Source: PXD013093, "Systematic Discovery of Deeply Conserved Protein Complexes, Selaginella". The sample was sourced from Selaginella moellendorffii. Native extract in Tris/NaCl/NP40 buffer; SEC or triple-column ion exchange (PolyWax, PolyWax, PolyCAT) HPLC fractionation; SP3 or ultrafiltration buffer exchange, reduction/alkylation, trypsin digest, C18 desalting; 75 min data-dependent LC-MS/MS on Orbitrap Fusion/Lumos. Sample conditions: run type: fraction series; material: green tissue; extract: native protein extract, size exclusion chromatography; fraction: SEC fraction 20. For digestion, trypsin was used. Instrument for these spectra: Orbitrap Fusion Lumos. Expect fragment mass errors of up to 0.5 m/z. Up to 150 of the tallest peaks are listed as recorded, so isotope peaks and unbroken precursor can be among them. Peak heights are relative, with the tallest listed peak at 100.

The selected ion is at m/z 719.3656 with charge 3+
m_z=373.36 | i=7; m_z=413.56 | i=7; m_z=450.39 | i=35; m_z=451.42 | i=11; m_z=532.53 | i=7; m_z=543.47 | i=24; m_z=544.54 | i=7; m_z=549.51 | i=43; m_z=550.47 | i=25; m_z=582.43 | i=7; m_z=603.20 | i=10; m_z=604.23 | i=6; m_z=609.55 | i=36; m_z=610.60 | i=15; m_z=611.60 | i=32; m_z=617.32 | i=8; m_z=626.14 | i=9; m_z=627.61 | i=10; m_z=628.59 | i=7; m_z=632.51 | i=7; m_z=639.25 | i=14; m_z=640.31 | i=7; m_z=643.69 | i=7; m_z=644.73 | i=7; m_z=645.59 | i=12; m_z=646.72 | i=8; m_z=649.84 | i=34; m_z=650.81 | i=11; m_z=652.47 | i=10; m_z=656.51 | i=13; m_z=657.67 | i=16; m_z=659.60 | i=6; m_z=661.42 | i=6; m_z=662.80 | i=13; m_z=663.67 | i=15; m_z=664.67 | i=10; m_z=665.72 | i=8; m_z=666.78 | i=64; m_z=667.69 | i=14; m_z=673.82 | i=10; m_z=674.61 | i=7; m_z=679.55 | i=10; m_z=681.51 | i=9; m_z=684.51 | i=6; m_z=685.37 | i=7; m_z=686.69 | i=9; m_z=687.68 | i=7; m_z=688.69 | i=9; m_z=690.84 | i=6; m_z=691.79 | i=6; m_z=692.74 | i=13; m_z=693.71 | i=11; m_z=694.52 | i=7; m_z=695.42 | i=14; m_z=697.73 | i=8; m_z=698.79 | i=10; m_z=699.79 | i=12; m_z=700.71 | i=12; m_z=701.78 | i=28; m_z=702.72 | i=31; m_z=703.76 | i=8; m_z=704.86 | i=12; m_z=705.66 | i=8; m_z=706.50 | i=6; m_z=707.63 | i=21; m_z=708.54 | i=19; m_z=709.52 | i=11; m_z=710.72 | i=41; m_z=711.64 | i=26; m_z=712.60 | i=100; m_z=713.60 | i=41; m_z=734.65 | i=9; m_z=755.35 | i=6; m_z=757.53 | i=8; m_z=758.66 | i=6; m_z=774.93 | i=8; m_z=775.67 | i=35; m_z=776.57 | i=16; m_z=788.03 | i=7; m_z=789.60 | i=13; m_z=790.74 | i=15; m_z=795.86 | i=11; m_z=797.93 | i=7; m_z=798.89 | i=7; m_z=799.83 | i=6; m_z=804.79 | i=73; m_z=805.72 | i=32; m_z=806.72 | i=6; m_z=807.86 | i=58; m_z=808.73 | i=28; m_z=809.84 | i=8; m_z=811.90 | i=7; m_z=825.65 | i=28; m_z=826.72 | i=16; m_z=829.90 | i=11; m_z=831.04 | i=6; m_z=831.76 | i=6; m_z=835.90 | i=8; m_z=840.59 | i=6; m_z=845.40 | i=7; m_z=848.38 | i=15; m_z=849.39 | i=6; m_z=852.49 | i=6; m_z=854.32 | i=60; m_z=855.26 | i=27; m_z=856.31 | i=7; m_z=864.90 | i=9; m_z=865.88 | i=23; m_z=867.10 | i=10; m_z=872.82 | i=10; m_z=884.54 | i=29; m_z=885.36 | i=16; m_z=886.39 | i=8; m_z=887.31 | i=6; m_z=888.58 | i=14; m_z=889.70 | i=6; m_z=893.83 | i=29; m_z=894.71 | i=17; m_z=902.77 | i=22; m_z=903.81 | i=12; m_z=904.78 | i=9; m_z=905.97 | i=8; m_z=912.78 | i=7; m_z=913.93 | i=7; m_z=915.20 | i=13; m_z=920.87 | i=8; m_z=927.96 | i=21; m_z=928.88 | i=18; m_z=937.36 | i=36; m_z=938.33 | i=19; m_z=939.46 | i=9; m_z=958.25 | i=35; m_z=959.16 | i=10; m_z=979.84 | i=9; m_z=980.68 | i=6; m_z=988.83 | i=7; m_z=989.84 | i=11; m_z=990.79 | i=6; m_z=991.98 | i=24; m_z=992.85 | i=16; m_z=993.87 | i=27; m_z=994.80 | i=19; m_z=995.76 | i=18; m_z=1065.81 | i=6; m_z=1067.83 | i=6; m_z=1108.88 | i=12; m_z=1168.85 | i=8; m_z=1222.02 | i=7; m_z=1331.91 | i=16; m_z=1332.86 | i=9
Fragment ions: {"450.39": "y3", "451.42": "y3 M+1", "543.47": "b6", "544.54": "b6 M+1", "549.51": "y4", "666.78": "b13++", "710.72": "y11++", "712.60": "y5", "713.60": "y5 M+1", "804.79": "b15++", "807.86": "y13++", "825.65": "y6", "826.72": "y6 M+1", "854.32": "b16++", "893.83": "y15++", "937.36": "y16++", "988.83": "y7", "991.98": "b18++", "993.87": "y17++", "1168.85": "b12", "1331.91": "b13", "1332.86": "b13 M+1"}
First choice: VALSGDPPKDMGYLYVFQR [99%]
Modifications: none | Elemental formula: C99H150N24O28S | Error: -1.0 ppm | Intensity explained: 33% | Bond coverage: 11 of 18 | Stretches of unproven order: V1-A2, G5-D6, K9-G12, F17-Q18